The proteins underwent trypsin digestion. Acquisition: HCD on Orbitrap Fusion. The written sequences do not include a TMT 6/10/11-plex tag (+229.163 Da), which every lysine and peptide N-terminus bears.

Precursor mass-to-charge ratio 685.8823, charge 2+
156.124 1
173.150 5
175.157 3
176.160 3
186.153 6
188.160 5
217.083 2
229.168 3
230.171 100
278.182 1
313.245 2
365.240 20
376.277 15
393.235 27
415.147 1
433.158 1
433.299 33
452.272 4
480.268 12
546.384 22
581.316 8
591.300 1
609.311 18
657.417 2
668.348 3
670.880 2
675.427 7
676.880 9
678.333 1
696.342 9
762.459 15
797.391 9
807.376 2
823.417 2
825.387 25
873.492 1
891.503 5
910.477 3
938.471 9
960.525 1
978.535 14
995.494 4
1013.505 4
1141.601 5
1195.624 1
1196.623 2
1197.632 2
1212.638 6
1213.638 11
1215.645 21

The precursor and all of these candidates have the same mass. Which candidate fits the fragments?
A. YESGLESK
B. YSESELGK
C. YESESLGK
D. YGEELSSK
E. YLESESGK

Option B. The matched b and y ions number 6 for A, 14 for B, 10 for C, 4 for D and 6 for E.

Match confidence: confident
Interpreted peaks:
376.277 → y1
433.299 → y2
546.384 → y3
675.427 → y4
762.459 → y5
891.503 → y6
978.535 → y7
393.235 → b1
480.268 → b2
609.311 → b3
696.342 → b4
825.387 → b5
938.471 → b6
995.494 → b7
657.417 → y4-H2O
873.492 → y6-H2O
960.525 → y7-H2O
591.300 → b3-H2O
678.333 → b4-H2O
807.376 → b5-H2O
365.240 → a1
452.272 → a2
581.316 → a3
668.348 → a4
797.391 → a5
910.477 → a6
676.880 → prec-H2O++
217.083 → internal SE
433.158 → internal SESE
230.171 → intact tag